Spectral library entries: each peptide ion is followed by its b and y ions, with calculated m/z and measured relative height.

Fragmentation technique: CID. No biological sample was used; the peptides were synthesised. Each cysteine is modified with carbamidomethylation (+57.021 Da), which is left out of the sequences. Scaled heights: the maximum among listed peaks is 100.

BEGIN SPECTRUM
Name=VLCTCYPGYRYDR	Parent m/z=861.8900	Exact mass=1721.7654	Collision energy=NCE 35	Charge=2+
m/z       int       annotation
290.146   3         y2
373.190   9         b3
453.209   12        y3
463.728   5         y7²⁺
474.238   4         b4
545.259   5         y8²⁺
609.310   3         y4
625.275   11        y9²⁺
634.269   4         b5
635.789   2         b10²⁺
675.798   13        y10²⁺
717.321   2         b11²⁺
755.814   20        y11²⁺
772.374   2         y5
774.834   1         b12²⁺
797.332   7         b6
812.356   26        y12²⁺
894.385   1         b7
926.448   14        y7
1089.511  5         y8
1114.470  2         b9
1249.542  1         y9
1270.571  12        b10
1350.590  2         y10
1433.634  5         b11
1548.661  100       b12
END SPECTRUM

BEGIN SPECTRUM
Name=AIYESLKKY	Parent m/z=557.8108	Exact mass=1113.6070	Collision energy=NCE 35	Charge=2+
m/z       int       annotation
182.081   5         y1
185.128   7         b2
276.181   2         y4²⁺
310.176   15        y2
319.697   1         y5²⁺
348.192   6         b3
384.219   3         y6²⁺
438.271   8         y3
465.750   100       y7²⁺
467.274   4         b8²⁺
522.292   19        y8²⁺
551.355   2         y4
564.266   2         b5
638.387   24        y5
677.350   9         b6
767.430   22        y6
805.445   3         b7
930.493   46        y7
933.540   13        b8
END SPECTRUM

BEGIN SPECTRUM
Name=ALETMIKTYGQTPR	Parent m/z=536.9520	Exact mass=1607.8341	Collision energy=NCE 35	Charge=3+
m/z       int       annotation
185.128   11        b2
272.172   1         y2
314.171   4         b3
361.185   2         y6²⁺
373.219   3         y3
394.223   2         b7²⁺
411.709   1         y7²⁺
415.219   3         b4
444.747   3         b8²⁺
475.756   15        y8²⁺
501.278   4         y4
526.278   5         b9²⁺
532.298   2         y9²⁺
546.259   6         b5
558.299   13        y5
597.819   13        y10²⁺
618.818   2         b11²⁺
648.342   20        y11²⁺
659.343   5         b6
669.342   2         b12²⁺
712.864   100       y12²⁺
721.363   4         y6
769.406   1         y13²⁺
787.438   2         b7
822.410   8         y7
888.486   2         b8
END SPECTRUM

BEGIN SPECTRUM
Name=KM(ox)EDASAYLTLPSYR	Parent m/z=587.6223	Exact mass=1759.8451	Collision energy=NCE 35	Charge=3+
m/z       int       annotation
261.637   2         y4²⁺
318.179   2         y5²⁺
368.703   2         y6²⁺
425.214   4         y3
456.692   6         b8²⁺
506.777   2         y8²⁺
513.234   22        b9²⁺
522.267   100       y4
563.758   23        b10²⁺
620.300   46        b11²⁺
621.330   5         y11²⁺
635.351   14        y5
736.399   20        y6
749.313   5         b7
849.483   3         y7
912.377   6         b8
1025.461  2         b9
1126.509  2         b10
END SPECTRUM

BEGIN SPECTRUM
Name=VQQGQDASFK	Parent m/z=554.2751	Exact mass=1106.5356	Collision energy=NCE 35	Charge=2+
m/z       int       annotation
228.134   39        b2
294.181   4         y2
356.193   12        b3
381.213   10        y3
413.214   2         b4
440.712   6         y8²⁺
452.250   10        y4
504.741   20        y9²⁺
541.273   2         b5
567.277   8         y5
656.300   5         b6
695.336   5         y6
727.337   3         b7
752.357   48        y7
814.369   2         b8
880.416   100       y8
961.437   6         b9
END SPECTRUM